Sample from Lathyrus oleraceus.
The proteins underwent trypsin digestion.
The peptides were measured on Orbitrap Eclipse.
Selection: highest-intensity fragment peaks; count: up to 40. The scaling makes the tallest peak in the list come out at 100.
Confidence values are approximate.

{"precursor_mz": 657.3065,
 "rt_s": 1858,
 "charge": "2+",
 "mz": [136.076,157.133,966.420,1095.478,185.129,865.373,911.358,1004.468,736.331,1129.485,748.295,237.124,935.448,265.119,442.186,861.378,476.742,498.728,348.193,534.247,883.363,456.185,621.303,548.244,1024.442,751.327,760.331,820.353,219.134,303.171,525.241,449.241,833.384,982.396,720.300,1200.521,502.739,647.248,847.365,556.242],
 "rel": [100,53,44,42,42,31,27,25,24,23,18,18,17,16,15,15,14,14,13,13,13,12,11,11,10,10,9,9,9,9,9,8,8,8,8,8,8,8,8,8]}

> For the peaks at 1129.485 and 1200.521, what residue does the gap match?
Observed 71.036, residue mass 71.037, matched to alanine (A).

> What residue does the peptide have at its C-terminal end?
Serine, i.e. S.

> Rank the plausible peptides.
- LAYTEDKNC[+57.0215]IS	confident, 99%

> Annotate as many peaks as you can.
m/z 136.08: imm. Y
m/z 157.13: a2+
m/z 185.13: b2+
m/z 219.13: y2+
m/z 237.12: int(YT-CO)
m/z 265.12: int(YT)
m/z 348.19: b3+
m/z 449.24: b4+
m/z 548.24: b9++
m/z 556.24: y9-H2O++
m/z 621.30: y5+
m/z 736.33: y6+
m/z 847.37: y7-H2O+
m/z 865.37: y7+
m/z 935.45: b8+
m/z 966.42: y8+
m/z 1095.48: b9+
m/z 1129.49: y9+
m/z 1200.52: y10+

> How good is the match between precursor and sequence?
A theoretical m/z of 657.3057 puts the error at +1.2 ppm.

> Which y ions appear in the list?
y2, y5, y6, y7, y8, y9 and y10.